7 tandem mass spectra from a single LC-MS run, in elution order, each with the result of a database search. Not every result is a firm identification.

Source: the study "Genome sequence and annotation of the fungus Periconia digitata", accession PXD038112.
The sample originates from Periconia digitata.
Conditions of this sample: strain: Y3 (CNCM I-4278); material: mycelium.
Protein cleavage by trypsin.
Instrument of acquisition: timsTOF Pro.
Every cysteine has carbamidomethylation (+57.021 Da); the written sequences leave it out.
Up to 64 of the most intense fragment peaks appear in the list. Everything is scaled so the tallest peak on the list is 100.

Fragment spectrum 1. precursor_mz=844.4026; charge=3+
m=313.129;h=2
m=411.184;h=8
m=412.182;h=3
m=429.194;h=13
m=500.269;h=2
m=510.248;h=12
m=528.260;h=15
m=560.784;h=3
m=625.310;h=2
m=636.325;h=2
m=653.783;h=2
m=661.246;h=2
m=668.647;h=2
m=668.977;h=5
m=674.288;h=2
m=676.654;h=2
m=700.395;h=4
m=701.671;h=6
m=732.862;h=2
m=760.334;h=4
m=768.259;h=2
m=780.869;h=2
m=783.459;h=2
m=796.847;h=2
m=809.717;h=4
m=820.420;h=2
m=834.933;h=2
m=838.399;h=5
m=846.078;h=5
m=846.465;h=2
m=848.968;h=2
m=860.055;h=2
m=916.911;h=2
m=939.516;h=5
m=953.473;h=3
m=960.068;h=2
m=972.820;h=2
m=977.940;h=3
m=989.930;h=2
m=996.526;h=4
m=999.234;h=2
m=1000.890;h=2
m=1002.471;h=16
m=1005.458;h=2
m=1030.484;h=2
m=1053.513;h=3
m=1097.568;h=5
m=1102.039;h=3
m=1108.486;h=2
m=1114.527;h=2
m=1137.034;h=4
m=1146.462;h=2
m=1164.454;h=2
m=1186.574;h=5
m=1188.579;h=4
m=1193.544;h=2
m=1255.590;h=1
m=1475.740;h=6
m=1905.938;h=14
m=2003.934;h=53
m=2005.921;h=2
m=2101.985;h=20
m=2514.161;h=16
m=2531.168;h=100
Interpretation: EEAVVPAAAS(ph)DKDATGPAAPVDELK
Confidence in the match: likely
Other possibilities: EEAVVPAAASDKDAT(ph)GPAAPVDELK (long shot)
The fragments leave the site open.
Peaks accounted for, taking the likeliest candidate:
m=313.129;h=2 ?
m=411.184;h=8 b4-H2O
m=412.182;h=3 ?
m=429.194;h=13 b4
m=500.269;h=2 a5
m=510.248;h=12 b5-H2O
m=528.260;h=15 b5
m=560.784;h=3 ?
m=625.310;h=2 b6
m=636.325;h=2 ?
m=653.783;h=2 ?
m=661.246;h=2 ?
m=668.647;h=2 ?
m=668.977;h=5 ?
m=674.288;h=2 ?
m=676.654;h=2 ?
m=700.395;h=4 y6
m=701.671;h=6 ?
m=732.862;h=2 ?
m=760.334;h=4 ?
m=768.259;h=2 ?
m=780.869;h=2 ?
m=783.459;h=2 ?
m=796.847;h=2 b16++
m=809.717;h=4 ?
m=820.420;h=2 b9-H2O
m=834.933;h=2 ?
m=838.399;h=5 precursor-H2O+++
m=846.078;h=5 ?
m=846.465;h=2 ?
m=848.968;h=2 ?
m=860.055;h=2 ?
m=916.911;h=2 ?
m=939.516;h=5 y9
m=953.473;h=3 y20-H3PO4++
m=960.068;h=2 ?
m=972.820;h=2 ?
m=977.940;h=3 ?
m=989.930;h=2 ?
m=996.526;h=4 y10
m=999.234;h=2 ?
m=1000.890;h=2 ?
m=1002.471;h=16 y20++
m=1005.458;h=2 b21-H2O++
m=1030.484;h=2 ?
m=1053.513;h=3 ?
m=1097.568;h=5 y11
m=1102.039;h=3 ?
m=1108.486;h=2 ?
m=1114.527;h=2 ?
m=1137.034;h=4 y23++
m=1146.462;h=2 ?
m=1164.454;h=2 ?
m=1186.574;h=5 ?
m=1188.579;h=4 ?
m=1193.544;h=2 ?
m=1255.590;h=1 ?
m=1475.740;h=6 ?
m=1905.938;h=14 y20-H3PO4
m=2003.934;h=53 y20
m=2005.921;h=2 ?
m=2101.985;h=20 ?
m=2514.161;h=16 ?
m=2531.168;h=100 precursor

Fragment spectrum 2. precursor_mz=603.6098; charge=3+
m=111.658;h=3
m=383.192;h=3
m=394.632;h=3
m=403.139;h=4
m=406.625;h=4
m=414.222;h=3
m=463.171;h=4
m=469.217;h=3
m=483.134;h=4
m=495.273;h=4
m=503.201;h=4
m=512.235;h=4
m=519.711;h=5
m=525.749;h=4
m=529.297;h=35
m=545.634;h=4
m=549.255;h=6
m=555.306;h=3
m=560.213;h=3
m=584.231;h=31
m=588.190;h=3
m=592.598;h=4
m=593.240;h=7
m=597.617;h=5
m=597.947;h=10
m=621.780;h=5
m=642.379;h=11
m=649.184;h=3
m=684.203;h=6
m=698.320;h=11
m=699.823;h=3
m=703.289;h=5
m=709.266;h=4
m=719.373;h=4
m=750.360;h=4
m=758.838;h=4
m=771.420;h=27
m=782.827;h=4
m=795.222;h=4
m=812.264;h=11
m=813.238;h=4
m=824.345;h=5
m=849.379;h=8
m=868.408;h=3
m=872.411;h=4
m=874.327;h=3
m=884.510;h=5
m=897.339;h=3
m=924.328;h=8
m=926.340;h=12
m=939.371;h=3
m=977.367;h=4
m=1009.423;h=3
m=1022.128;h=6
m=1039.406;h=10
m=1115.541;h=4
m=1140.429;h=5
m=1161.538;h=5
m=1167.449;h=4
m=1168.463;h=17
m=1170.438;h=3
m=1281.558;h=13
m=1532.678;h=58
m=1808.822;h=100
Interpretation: YIHSEELLEIPEGVK with an iron(III) ion in place of three protons (+52.911 Da); the site is not settled
Confidence in the match: very likely
Peaks accounted for:
m=111.658;h=3 ?
m=383.192;h=3 internal PEGV
m=394.632;h=3 ?
m=403.139;h=4 ?
m=406.625;h=4 b6++
m=414.222;h=3 ?
m=463.171;h=4 b7++
m=469.217;h=3 ?
m=483.134;h=4 ?
m=495.273;h=4 ?
m=503.201;h=4 ?
m=512.235;h=4 ?
m=519.711;h=5 b8++
m=525.749;h=4 ?
m=529.297;h=35 y5
m=545.634;h=4 ?
m=549.255;h=6 ?
m=555.306;h=3 y10-NH3++
m=560.213;h=3 ?
m=584.231;h=31 b9++
m=588.190;h=3 ?
m=592.598;h=4 ?
m=593.240;h=7 ?
m=597.617;h=5 precursor-H2O+++
m=597.947;h=10 precursor-NH3+++
m=621.780;h=5 ?
m=642.379;h=11 y6
m=649.184;h=3 ?
m=684.203;h=6 ?
m=698.320;h=11 y12++
m=699.823;h=3 ?
m=703.289;h=5 ?
m=709.266;h=4 ?
m=719.373;h=4 ?
m=750.360;h=4 ?
m=758.838;h=4 ?
m=771.420;h=27 y7
m=782.827;h=4 ?
m=795.222;h=4 ?
m=812.264;h=11 ?
m=813.238;h=4 ?
m=824.345;h=5 ?
m=849.379;h=8 ?
m=868.408;h=3 ?
m=872.411;h=4 ?
m=874.327;h=3 ?
m=884.510;h=5 y8
m=897.339;h=3 ?
m=924.328;h=8 ?
m=926.340;h=12 ?
m=939.371;h=3 ?
m=977.367;h=4 ?
m=1009.423;h=3 ?
m=1022.128;h=6 ?
m=1039.406;h=10 ?
m=1115.541;h=4 ?
m=1140.429;h=5 ?
m=1161.538;h=5 ?
m=1167.449;h=4 b9
m=1168.463;h=17 ?
m=1170.438;h=3 ?
m=1281.558;h=13 ?
m=1532.678;h=58 y13
m=1808.822;h=100 precursor

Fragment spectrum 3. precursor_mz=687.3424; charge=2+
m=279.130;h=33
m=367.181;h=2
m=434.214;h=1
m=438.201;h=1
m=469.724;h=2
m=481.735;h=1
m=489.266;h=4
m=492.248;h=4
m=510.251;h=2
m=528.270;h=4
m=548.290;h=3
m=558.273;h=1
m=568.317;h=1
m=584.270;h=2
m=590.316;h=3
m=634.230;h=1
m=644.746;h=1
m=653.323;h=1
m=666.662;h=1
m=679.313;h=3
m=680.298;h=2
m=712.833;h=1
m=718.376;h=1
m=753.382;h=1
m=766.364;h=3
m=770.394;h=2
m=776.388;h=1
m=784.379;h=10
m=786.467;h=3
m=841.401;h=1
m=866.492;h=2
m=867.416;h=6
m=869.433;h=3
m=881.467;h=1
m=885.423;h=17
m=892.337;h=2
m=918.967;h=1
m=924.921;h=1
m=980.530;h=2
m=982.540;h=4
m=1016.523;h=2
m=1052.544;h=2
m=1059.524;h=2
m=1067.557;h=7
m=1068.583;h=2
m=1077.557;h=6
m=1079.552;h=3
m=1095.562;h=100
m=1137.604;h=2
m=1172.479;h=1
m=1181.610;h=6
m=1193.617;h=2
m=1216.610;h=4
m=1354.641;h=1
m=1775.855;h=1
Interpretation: DNKPESITPIPY
Confidence in the match: very likely
Mods: none
Bond coverage: 5 of 11
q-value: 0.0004
Specificity: one end was not made by the enzyme
Peaks accounted for:
m=279.130;h=33 y2
m=367.181;h=2 ?
m=434.214;h=1 b8-H2O++
m=438.201;h=1 b4-NH3
m=469.724;h=2 ?
m=481.735;h=1 ?
m=489.266;h=4 y4
m=492.248;h=4 ?
m=510.251;h=2 ?
m=528.270;h=4 ?
m=548.290;h=3 b10++
m=558.273;h=1 ?
m=568.317;h=1 ?
m=584.270;h=2 b5
m=590.316;h=3 y5
m=634.230;h=1 ?
m=644.746;h=1 ?
m=653.323;h=1 ?
m=666.662;h=1 ?
m=679.313;h=3 ?
m=680.298;h=2 ?
m=712.833;h=1 ?
m=718.376;h=1 ?
m=753.382;h=1 ?
m=766.364;h=3 b7-H2O
m=770.394;h=2 ?
m=776.388;h=1 ?
m=784.379;h=10 b7
m=786.467;h=3 ?
m=841.401;h=1 ?
m=866.492;h=2 ?
m=867.416;h=6 b8-H2O
m=869.433;h=3 ?
m=881.467;h=1 ?
m=885.423;h=17 b8
m=892.337;h=2 ?
m=918.967;h=1 ?
m=924.921;h=1 ?
m=980.530;h=2 ?
m=982.540;h=4 ?
m=1016.523;h=2 y9
m=1052.544;h=2 ?
m=1059.524;h=2 ?
m=1067.557;h=7 ?
m=1068.583;h=2 ?
m=1077.557;h=6 b10-H2O
m=1079.552;h=3 ?
m=1095.562;h=100 b10
m=1137.604;h=2 ?
m=1172.479;h=1 ?
m=1181.610;h=6 ?
m=1193.617;h=2 ?
m=1216.610;h=4 ?
m=1354.641;h=1 ?
m=1775.855;h=1 ?

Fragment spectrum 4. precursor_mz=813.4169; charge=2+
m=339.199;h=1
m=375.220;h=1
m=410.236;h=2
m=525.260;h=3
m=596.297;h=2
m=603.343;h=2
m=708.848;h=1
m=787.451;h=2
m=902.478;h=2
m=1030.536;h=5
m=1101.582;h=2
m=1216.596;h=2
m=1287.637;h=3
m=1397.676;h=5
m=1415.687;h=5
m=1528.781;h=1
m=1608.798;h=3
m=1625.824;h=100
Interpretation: PIQADAGADALEVIDK
Confidence in the match: near certain
Mods: none
Bond coverage: 9 of 15
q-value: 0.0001
Specificity: one end was not made by the enzyme
Peaks accounted for:
m=339.199;h=1 b3
m=375.220;h=1 y3
m=410.236;h=2 b4
m=525.260;h=3 b5
m=596.297;h=2 b6
m=603.343;h=2 ?
m=708.848;h=1 ?
m=787.451;h=2 y7
m=902.478;h=2 y8
m=1030.536;h=5 y10
m=1101.582;h=2 y11
m=1216.596;h=2 y12
m=1287.637;h=3 y13
m=1397.676;h=5 y14-H2O
m=1415.687;h=5 y14
m=1528.781;h=1 y15
m=1608.798;h=3 ?
m=1625.824;h=100 precursor

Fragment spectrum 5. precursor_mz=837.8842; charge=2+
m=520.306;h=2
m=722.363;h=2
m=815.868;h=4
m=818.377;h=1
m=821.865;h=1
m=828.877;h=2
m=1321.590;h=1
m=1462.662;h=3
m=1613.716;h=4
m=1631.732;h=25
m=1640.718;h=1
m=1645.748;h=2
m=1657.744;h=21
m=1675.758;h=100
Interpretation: NVIEPTFVDSPLYK plus an iron(III) ion in place of three protons (+52.911 Da), site not determined
Confidence in the match: toss-up
Peaks accounted for:
m=520.306;h=2 y4
m=722.363;h=2 y6
m=815.868;h=4 ?
m=818.377;h=1 ?
m=821.865;h=1 ?
m=828.877;h=2 precursor-H2O++
m=1321.590;h=1 ?
m=1462.662;h=3 ?
m=1613.716;h=4 ?
m=1631.732;h=25 ?
m=1640.718;h=1 ?
m=1645.748;h=2 ?
m=1657.744;h=21 ?
m=1675.758;h=100 ?

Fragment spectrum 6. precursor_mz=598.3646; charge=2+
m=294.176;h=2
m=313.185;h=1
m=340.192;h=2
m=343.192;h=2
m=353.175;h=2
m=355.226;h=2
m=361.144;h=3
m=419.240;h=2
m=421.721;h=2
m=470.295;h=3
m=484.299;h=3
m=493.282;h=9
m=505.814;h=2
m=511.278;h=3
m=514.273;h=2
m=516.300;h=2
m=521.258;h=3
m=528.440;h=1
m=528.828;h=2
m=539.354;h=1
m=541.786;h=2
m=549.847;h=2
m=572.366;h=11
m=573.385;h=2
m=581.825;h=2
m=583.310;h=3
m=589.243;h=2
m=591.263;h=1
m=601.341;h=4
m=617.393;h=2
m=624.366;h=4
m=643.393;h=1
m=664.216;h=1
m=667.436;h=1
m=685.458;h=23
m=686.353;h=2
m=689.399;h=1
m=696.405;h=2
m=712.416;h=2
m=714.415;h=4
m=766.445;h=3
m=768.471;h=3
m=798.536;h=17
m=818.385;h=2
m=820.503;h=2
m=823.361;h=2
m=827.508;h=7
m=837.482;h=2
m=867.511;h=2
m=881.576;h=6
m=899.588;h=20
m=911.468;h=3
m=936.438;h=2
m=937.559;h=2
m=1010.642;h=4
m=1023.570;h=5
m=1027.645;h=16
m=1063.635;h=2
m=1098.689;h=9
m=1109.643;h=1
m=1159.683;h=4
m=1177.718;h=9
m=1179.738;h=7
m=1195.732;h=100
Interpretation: PAQTLIAAIGLK
Confidence in the match: near certain
Mods: none
Bond coverage: 7 of 11
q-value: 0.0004
Specificity: one end was not made by the enzyme
Peaks accounted for:
m=294.176;h=2 ?
m=313.185;h=1 internal AAIG
m=340.192;h=2 ?
m=343.192;h=2 ?
m=353.175;h=2 ?
m=355.226;h=2 ?
m=361.144;h=3 ?
m=419.240;h=2 ?
m=421.721;h=2 ?
m=470.295;h=3 ?
m=484.299;h=3 ?
m=493.282;h=9 b5-H2O
m=505.814;h=2 y10-NH3++
m=511.278;h=3 b5
m=514.273;h=2 ?
m=516.300;h=2 ?
m=521.258;h=3 ?
m=528.440;h=1 ?
m=528.828;h=2 ?
m=539.354;h=1 ?
m=541.786;h=2 ?
m=549.847;h=2 y11++
m=572.366;h=11 y6
m=573.385;h=2 ?
m=581.825;h=2 ?
m=583.310;h=3 ?
m=589.243;h=2 ?
m=591.263;h=1 ?
m=601.341;h=4 ?
m=617.393;h=2 ?
m=624.366;h=4 b6
m=643.393;h=1 ?
m=664.216;h=1 ?
m=667.436;h=1 ?
m=685.458;h=23 y7
m=686.353;h=2 ?
m=689.399;h=1 ?
m=696.405;h=2 ?
m=712.416;h=2 ?
m=714.415;h=4 ?
m=766.445;h=3 b8
m=768.471;h=3 ?
m=798.536;h=17 y8
m=818.385;h=2 ?
m=820.503;h=2 ?
m=823.361;h=2 ?
m=827.508;h=7 ?
m=837.482;h=2 ?
m=867.511;h=2 ?
m=881.576;h=6 y9-H2O
m=899.588;h=20 y9
m=911.468;h=3 ?
m=936.438;h=2 ?
m=937.559;h=2 ?
m=1010.642;h=4 y10-NH3
m=1023.570;h=5 ?
m=1027.645;h=16 y10
m=1063.635;h=2 ?
m=1098.689;h=9 y11
m=1109.643;h=1 ?
m=1159.683;h=4 ?
m=1177.718;h=9 ?
m=1179.738;h=7 ?
m=1195.732;h=100 precursor

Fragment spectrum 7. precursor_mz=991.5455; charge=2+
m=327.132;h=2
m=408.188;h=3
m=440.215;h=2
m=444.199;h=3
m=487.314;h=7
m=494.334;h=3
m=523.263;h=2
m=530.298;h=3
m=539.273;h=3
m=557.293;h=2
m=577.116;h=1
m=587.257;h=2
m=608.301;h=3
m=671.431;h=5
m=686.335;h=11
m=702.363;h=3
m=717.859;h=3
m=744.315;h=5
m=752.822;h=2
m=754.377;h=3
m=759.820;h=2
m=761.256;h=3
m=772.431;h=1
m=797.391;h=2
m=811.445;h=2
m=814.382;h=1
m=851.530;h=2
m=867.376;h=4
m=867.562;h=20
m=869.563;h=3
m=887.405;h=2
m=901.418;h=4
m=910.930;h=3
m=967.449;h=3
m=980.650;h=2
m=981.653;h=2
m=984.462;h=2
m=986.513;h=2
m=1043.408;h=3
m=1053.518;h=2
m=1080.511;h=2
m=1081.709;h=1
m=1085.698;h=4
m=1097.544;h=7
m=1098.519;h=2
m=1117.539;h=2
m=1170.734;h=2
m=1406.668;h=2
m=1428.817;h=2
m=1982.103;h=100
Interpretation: VNETLEQSTIPVAILINK
Confidence in the match: very likely
Mods: none
Bond coverage: 6 of 17
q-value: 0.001
Specificity: one end was not made by the enzyme
Peaks accounted for:
m=327.132;h=2 ?
m=408.188;h=3 ?
m=440.215;h=2 ?
m=444.199;h=3 ?
m=487.314;h=7 ?
m=494.334;h=3 internal PVAIL
m=523.263;h=2 ?
m=530.298;h=3 ?
m=539.273;h=3 b5-H2O
m=557.293;h=2 b5
m=577.116;h=1 ?
m=587.257;h=2 ?
m=608.301;h=3 ?
m=671.431;h=5 ?
m=686.335;h=11 b6
m=702.363;h=3 ?
m=717.859;h=3 ?
m=744.315;h=5 ?
m=752.822;h=2 ?
m=754.377;h=3 ?
m=759.820;h=2 ?
m=761.256;h=3 ?
m=772.431;h=1 ?
m=797.391;h=2 ?
m=811.445;h=2 ?
m=814.382;h=1 b7
m=851.530;h=2 ?
m=867.376;h=4 ?
m=867.562;h=20 y8
m=869.563;h=3 ?
m=887.405;h=2 ?
m=901.418;h=4 b8
m=910.930;h=3 ?
m=967.449;h=3 ?
m=980.650;h=2 y9
m=981.653;h=2 y9 M+1
m=984.462;h=2 b9-H2O
m=986.513;h=2 ?
m=1043.408;h=3 ?
m=1053.518;h=2 ?
m=1080.511;h=2 ?
m=1081.709;h=1 y10
m=1085.698;h=4 ?
m=1097.544;h=7 b10-H2O
m=1098.519;h=2 b10-NH3
m=1117.539;h=2 ?
m=1170.734;h=2 ?
m=1406.668;h=2 ?
m=1428.817;h=2 ?
m=1982.103;h=100 precursor